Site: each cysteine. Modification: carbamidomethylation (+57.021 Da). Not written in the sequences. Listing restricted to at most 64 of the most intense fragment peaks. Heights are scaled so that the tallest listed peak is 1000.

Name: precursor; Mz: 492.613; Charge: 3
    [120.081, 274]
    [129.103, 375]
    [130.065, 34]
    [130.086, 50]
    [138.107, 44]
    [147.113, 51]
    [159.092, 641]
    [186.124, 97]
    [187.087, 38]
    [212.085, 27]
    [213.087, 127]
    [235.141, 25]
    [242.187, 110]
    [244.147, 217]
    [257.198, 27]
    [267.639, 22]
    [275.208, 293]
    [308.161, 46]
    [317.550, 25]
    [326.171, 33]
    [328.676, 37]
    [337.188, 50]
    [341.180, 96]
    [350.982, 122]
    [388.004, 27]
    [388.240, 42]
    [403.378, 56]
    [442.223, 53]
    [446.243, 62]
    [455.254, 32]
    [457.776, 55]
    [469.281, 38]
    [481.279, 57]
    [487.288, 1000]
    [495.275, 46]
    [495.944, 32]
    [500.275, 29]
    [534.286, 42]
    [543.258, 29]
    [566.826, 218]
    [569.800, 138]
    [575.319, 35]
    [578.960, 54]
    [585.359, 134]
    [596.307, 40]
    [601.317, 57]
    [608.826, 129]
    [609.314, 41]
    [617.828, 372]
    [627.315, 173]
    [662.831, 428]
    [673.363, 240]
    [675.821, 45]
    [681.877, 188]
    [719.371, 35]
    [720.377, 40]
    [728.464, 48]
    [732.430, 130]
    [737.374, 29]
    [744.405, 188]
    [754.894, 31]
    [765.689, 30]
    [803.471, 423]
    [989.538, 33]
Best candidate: LKETLFAWPDKK (secure, 99%)
Molecular formula: C71H110N16O18
Calculated monoisotopic mass: 1474.8184 Da
Bonds covered: 8 of 11
Observed mass: 1474.817 Da
Assignments:
Imm-F: 120.081
y1-H2O: 129.103
y1-NH3: 130.086
y2²⁺: 138.107
y1: 147.113
Imm-W: 159.092
int PD: 213.087
y4-H2O²⁺: 235.141
b2: 242.187
y4²⁺: 244.147
y2-H2O: 257.198
y2: 275.208
y5-NH3²⁺: 328.676
y5²⁺: 337.188
int PDK: 341.180
y7²⁺: 446.243
b4-NH3: 455.254
y4-H2O: 469.281
y4: 487.288
b8²⁺: 495.275
b5: 585.359
b10²⁺: 601.317
y10-H2O²⁺: 608.826
y10-NH3²⁺: 609.314
y10²⁺: 617.828
y5: 673.363
y11²⁺: 681.877
b6: 732.430
y6: 744.405
b7: 803.471
b8: 989.538

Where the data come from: The analysed material came from Homo sapiens. Tandem mass spectra were obtained by HCD.